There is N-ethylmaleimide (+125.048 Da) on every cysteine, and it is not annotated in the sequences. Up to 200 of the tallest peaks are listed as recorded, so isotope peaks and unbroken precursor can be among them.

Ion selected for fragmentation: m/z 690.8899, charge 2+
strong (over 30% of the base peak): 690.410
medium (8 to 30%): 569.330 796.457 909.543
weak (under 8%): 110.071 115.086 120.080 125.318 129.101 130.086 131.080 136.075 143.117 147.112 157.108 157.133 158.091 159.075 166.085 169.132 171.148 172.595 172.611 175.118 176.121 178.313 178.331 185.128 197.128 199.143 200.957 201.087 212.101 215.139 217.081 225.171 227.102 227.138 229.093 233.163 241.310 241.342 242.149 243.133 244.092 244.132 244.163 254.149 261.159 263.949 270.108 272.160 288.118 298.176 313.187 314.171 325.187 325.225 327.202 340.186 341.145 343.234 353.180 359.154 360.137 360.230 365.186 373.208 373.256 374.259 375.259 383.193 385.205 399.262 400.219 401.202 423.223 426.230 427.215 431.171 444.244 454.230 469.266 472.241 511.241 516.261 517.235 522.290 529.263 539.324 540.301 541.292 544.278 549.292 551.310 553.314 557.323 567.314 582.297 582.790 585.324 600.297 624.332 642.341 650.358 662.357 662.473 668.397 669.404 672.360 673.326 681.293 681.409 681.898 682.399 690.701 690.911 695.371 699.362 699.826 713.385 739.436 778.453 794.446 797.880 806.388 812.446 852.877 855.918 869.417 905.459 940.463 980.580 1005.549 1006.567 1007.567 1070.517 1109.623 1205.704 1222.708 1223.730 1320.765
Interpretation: SALEALGAVPEPVK 99%
Elemental formula: C62H105N15O20; Theoretical neutral mass: 1379.7660 Da; Mass error: -0.6 ppm; Cleavages seen: 10 of 13; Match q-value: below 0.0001; Peptide ends: one end was not made by the enzyme
Fragment ions:
796.457,y8
569.330,y5
909.543,y9
980.580,y10
343.234,y3
1109.623,y11
472.241,b5
668.397,y6
739.436,y7
314.171,internal ALE
272.160,b3
454.230,b5-H2O
401.202,b4
243.133,internal LE
585.324,b6
713.385,b8
159.075,b2
567.314,b6-H2O
383.193,b4-H2O
147.112,y1
642.341,b7
812.446,b9
215.139,internal LE-CO
444.244,a5
131.080,a2
695.371,b8-H2O
1222.708,y12
254.149,b3-H2O
624.332,b7-H2O
197.128,internal VP
185.128,internal AL
385.205,internal ALEA
313.187,internal ALGA
157.133,internal AL-CO
129.101,y1-H2O
227.102,internal PE
201.087,internal EA
373.208,a4
423.223,internal VPEP
169.132,internal VP-CO
669.404,y6 iso1
778.453,y8-H2O
325.225,y3-H2O
794.446,b9-H2O
130.086,y1-NH3
325.187,internal GAVP
242.149,internal ALG
551.310,y5-H2O
244.163,a3

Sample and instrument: Organisms in this study: Yarrowia lipolytica and Rhodotorula toruloides. Conditions of this sample: strain: IFO0880; material: cells; method: label-free data-dependent acquisition, Orbitrap Fusion Lumos. Cleaved with trypsin. Peptides were fragmented with HCD.